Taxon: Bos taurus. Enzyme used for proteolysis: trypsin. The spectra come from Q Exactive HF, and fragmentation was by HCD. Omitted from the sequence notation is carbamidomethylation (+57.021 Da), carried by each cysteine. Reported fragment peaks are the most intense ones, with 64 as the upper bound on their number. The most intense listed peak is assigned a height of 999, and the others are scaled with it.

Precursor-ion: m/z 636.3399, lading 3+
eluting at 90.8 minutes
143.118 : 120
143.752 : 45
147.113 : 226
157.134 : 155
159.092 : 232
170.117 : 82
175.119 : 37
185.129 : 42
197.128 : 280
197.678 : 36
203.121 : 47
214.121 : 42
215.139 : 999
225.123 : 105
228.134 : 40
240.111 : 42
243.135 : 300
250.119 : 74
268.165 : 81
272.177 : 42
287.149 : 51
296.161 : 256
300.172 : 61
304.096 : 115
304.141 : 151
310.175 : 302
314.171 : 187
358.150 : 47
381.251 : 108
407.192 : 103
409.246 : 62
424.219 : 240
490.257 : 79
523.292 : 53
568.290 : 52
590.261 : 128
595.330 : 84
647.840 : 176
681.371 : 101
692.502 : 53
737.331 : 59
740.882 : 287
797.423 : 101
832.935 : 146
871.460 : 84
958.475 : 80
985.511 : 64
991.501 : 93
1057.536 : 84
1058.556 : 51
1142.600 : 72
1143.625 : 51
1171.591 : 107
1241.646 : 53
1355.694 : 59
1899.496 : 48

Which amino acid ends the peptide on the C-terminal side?
Lysine, symbol K.

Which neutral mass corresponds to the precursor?
Subtract 1.00728 from the m/z and multiply the result by 3: 1905.998 Da.

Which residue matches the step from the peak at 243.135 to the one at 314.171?
gap=71.036; residue=alanine (A); residue mass=71.037

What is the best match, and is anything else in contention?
{"EIALWFRPEELVNYK": "secure"}

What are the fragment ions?
y_1 = 147.113 | internal-IA-CO = 157.134 | immonium W = 159.092 | internal-IA = 185.129 | a_2 = 215.139 | b_2-H2O = 225.123 | b_2 = 243.135 | internal-LW-CO = 272.177 | b_3-H2O = 296.161 | internal-LW = 300.172 | y_2 = 310.175 | b_3 = 314.171 | y_3-NH3 = 407.192 | b_4-H2O = 409.246 | y_3 = 424.219 | internal-WFR = 490.257 | y_4 = 523.292 | b_5-H2O = 595.330 | y_10^2 = 647.840 | y_11^2 = 740.882 | y_12^2 = 797.423 | y_13^2 = 832.935 | y_8 = 991.501 | b_9 = 1142.600